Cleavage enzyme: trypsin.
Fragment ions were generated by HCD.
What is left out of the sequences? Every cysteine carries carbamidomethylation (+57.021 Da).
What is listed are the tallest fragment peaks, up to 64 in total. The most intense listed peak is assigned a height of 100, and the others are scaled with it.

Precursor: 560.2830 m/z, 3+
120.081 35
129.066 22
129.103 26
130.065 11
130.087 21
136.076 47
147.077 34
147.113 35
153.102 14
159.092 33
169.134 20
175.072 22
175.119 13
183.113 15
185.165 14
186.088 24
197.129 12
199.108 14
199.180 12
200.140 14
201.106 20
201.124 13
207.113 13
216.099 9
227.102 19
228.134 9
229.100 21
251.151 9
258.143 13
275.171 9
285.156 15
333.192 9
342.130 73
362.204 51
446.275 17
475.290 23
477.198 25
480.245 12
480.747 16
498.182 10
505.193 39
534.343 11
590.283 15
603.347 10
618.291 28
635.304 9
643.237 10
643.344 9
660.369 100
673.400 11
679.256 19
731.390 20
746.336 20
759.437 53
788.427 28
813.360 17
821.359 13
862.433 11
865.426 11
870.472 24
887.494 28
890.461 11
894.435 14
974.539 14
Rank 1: SSPEDYLQVGQISQK, probability 0.99
Modified residues: none
Molecular formula: C72H115N19O27
Share of listed intensity explained: 51%
Precursor neutral mass: 1677.827 Da
Peak identities: {"y1-H2O": 129.103, "y1-NH3": 130.087, "imm. Y": 136.076, "a2": 147.077, "y1": 147.113, "b2": 175.072, "y2-NH3": 258.143, "y2": 275.171, "internal-QVG": 285.156, "internal-PED": 342.130, "y3": 362.204, "y4": 475.290, "b5-H2O": 498.182, "internal-PEDY": 505.193, "y5": 603.347, "y6-NH3": 643.344, "y6": 660.369, "b6": 679.256, "internal-PEDYLQ": 746.336, "y7": 759.437, "y8-NH3": 870.472, "y8": 887.494}